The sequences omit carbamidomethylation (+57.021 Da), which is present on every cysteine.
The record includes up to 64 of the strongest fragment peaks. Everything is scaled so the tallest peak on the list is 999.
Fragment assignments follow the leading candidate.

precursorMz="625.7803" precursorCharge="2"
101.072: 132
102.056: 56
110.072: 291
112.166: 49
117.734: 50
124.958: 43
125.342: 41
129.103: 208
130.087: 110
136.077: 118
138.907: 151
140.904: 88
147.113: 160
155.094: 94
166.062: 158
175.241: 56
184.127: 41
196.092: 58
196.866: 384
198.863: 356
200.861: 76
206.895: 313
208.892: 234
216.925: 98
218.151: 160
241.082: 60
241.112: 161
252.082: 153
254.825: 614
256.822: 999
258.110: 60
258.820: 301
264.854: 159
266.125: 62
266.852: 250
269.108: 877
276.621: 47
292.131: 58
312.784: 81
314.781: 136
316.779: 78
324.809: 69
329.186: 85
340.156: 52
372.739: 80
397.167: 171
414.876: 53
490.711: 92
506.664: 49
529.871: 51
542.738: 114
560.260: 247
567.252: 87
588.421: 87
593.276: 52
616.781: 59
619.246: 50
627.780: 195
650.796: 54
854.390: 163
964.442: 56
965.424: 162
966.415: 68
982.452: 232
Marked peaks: 147.113 is y1; 218.151 is y2; 854.390 is y7; 982.452 is y8; 560.260 is y9(2+); 269.108 is b2; 397.167 is b3; 129.103 is y1-H2O; 130.087 is y1-NH3; 329.186 is y3-H2O; 964.442 is y8-H2O; 965.424 is y8-NH3; 241.112 is a2; 101.072 is Q immonium; 102.056 is E immonium; 110.072 is H immonium; 136.077 is Y immonium
Candidates, best first:
#1 MHQSEYQEAK | 99%
Calculated mass: 1249.5397 Da
Error: +5.0 ppm
Intensity explained: 34%
Protein match: HIG1 domain-containing protein (CAALFM_C108610CA, Q59QA9)
Residues: 81-90
Species: Candida albicans
Order not fixed by the main ion series: S4-E8

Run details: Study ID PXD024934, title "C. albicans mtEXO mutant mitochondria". Sample origin: Candida albicans. Recorded for this sample: material: isolated mitochondria; extract: FASP trypsin digest. Proteins were subjected to digestion with trypsin. Spectra from LTQ Orbitrap Elite, fragmentation method HCD.